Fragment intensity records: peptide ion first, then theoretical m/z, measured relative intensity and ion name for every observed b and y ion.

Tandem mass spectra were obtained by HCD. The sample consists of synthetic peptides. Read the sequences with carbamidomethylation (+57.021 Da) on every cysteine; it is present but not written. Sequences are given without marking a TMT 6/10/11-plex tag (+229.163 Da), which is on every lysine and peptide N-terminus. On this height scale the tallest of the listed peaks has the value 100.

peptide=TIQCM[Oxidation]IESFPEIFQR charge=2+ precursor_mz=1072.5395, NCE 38
175.12	45	y1
303.18	12	y2
331.22	100	b1
444.30	59	b2
450.25	21	y3
563.33	45	y4
572.36	55	b3
633.33	2	y10^2
692.37	3	y5
732.39	30	b4
789.43	42	y6
879.43	8	b5
936.49	14	y7
992.51	5	b6
1023.53	39	y8
1121.55	3	b7
1152.57	17	y9
1208.59	3	b8
1265.65	12	y10
1355.65	3	b9

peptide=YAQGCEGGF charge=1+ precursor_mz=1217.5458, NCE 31
166.09	1	y1
223.11	2	y2
393.23	100	b1
409.17	2	y4
464.27	92	b2
569.20	3	y5
592.33	97	b3
626.22	3	y6
649.35	34	b4
754.28	2	y7
809.38	36	b5
825.32	7	y8
938.42	42	b6
995.45	23	b7
1052.47	17	b8

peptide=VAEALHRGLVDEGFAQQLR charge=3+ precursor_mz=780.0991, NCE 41
175.12	82	y1
288.20	12	y2
329.24	44	b1
400.28	35	b2
416.26	8	y3
425.75	6	b6^2
503.80	4	b7^2
529.32	100	b3
532.31	4	b8^2
544.32	6	y4
588.86	7	b9^2
600.36	90	b4
615.36	7	y5
638.39	4	b10^2
695.90	31	b11^2
713.44	44	b5
760.43	8	b12^2
762.43	4	y6
788.94	12	b13^2
813.43	1	y14^2
819.45	19	y7
850.50	8	b6
862.47	14	b14^2
905.49	3	y16^2
948.49	36	y8
1063.52	14	y9
1162.59	6	y10
1275.67	3	y11
1332.69	12	y12